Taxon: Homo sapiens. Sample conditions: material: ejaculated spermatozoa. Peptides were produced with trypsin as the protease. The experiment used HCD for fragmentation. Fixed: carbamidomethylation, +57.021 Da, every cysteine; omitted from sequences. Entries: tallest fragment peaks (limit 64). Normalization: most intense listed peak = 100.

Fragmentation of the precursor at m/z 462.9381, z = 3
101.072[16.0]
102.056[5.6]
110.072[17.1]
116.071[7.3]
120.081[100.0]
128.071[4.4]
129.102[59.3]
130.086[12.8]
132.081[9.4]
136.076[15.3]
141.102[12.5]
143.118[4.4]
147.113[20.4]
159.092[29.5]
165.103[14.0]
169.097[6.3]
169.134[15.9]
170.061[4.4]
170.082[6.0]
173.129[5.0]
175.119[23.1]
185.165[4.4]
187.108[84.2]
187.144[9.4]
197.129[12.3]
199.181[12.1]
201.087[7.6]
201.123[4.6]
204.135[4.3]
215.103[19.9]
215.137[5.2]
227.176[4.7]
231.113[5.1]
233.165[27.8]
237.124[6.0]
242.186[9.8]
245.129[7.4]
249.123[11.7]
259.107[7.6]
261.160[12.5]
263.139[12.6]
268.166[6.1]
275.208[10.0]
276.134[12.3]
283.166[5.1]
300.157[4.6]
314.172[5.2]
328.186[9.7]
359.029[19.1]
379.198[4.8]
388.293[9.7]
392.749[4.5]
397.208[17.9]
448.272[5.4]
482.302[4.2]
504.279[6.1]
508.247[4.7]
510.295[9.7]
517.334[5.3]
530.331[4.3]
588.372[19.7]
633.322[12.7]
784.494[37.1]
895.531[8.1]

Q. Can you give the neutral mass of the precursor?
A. In daltons, 1385.792, from (m/z − 1.00728) × 3.

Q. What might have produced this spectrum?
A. N[Deamidated]VIFQPVAELKK, 99%

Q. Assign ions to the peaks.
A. {"y1": 147.11, "y2": 275.21, "y3": 388.29, "y4": 517.33, "y5": 588.37, "y7": 784.49, "y7^2+": 392.75, "b2": 215.10, "b3": 328.19, "y1-18": 129.10, "y1-17": 130.09, "y8-17": 895.53, "a2": 187.11, "PVA internal": 268.17, "VAE internal": 300.16, "AEL internal": 314.17, "PVAE internal": 397.21, "PVAEL internal": 510.30, "Q immonium": 101.07, "E immonium": 102.06, "F immonium": 120.08}

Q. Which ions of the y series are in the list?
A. y1, y2, y3, y4, y5 and y7.

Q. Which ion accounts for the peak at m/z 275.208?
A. At m/z 275.208 the ion is y2, which denotes the last 2 residues (KK), charge 1+.